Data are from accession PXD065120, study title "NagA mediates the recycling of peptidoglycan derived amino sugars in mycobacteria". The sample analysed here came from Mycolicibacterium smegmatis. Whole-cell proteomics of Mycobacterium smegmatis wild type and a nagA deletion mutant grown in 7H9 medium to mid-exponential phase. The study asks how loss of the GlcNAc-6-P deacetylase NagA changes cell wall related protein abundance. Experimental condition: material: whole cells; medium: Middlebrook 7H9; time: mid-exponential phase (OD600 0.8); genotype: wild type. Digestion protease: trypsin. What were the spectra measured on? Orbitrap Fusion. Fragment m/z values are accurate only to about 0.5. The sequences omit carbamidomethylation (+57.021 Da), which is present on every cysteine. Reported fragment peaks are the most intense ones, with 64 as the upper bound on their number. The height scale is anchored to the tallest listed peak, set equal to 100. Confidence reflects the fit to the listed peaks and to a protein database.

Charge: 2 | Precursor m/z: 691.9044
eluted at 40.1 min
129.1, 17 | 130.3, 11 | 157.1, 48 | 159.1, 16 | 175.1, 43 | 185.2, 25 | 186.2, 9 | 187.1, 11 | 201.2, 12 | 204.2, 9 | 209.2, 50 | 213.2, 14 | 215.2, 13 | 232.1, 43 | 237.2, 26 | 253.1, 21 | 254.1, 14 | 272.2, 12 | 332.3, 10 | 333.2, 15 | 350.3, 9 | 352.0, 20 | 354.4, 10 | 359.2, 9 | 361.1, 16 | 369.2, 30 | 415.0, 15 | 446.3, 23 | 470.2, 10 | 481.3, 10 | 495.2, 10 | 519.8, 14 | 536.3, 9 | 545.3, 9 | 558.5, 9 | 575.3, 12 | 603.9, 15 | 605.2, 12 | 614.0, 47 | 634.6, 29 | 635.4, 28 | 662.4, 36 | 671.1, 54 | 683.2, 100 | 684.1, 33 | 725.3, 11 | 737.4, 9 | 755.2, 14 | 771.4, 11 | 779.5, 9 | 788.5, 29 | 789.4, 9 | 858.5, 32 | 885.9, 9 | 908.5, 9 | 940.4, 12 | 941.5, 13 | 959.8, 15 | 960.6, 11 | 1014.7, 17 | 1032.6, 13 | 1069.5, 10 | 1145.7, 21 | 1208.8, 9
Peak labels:
ion	m/z
y1 +R	175.1
y8	858.5
y9 +R	1014.7
y11++ +PD	614.0
b3 +RPD	369.2
b11	1208.8
y1-H2O	157.1
b2-NH3	237.2
b6-NH3	662.4
a1	129.1
parent-H2O++	683.2
Leading candidate: RPDRPGVGFLLR
Assignment confidence: 99%
Other candidates: none close
Modified residues: none
Elemental formula: C62H103N21O15
Calculated monoisotopic mass: 1381.7943 Da
Precursor mass error: -0.0 ppm
Explained intensity: 32%
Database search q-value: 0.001
From protein: Carboxyltransferase subunit of acetyl-CoA carboxylase (accD3, I7G8E8)
Location: 251-262
Order taken from the database: P2-D3, P5-L11